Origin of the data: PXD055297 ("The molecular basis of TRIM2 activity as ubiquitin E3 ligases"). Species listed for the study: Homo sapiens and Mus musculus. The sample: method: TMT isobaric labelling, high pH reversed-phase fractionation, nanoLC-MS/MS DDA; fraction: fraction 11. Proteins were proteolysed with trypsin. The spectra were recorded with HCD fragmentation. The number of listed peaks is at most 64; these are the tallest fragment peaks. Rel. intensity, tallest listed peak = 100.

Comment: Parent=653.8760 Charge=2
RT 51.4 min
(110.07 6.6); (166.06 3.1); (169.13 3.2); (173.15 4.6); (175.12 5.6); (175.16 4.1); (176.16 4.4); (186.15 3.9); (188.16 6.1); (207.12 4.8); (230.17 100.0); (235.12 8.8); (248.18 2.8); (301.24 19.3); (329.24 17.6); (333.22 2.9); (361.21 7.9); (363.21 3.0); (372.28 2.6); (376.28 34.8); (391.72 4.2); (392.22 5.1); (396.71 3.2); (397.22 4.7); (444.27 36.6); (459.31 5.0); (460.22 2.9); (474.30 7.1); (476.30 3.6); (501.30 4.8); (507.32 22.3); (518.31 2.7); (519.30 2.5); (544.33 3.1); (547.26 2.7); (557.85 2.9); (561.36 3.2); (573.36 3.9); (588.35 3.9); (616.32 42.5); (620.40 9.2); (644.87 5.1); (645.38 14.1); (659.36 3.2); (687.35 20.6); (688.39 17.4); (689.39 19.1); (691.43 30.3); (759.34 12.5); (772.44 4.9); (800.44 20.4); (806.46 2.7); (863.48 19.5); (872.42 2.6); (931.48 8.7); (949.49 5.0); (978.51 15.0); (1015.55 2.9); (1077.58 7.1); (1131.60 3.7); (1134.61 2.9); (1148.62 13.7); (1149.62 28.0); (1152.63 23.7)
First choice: (+229.16)-VDGDALMK(+229.16) - secure
Mods: a TMT 6/10/11-plex tag on the N-terminus and a TMT 6/10/11-plex tag on K8; Theoretical neutral mass: 1305.7368 Da; Precursor mass error: +0.5 ppm; Explained intensity: 59%; Source protein: Protein LLP homolog (Llph, Q9D945); Organism: Mus musculus; Observed mass: 1305.737 Da; Stretches of unproven order: none
Peak identities: 230.17 -> whole tag | 616.32 -> b4 | 444.27 -> b2 | 376.28 -> y1 | 691.43 -> y4 | 507.32 -> y2 | 687.35 -> b5 | 800.44 -> b6 | 863.48 -> y6 | 301.24 -> a1 | 329.24 -> b1 | 978.51 -> y7 | 620.40 -> y3 | 931.48 -> b7 | 644.87 -> prec-H2O²⁺ | 772.44 -> a6 | 659.36 -> a5 | 806.46 -> y5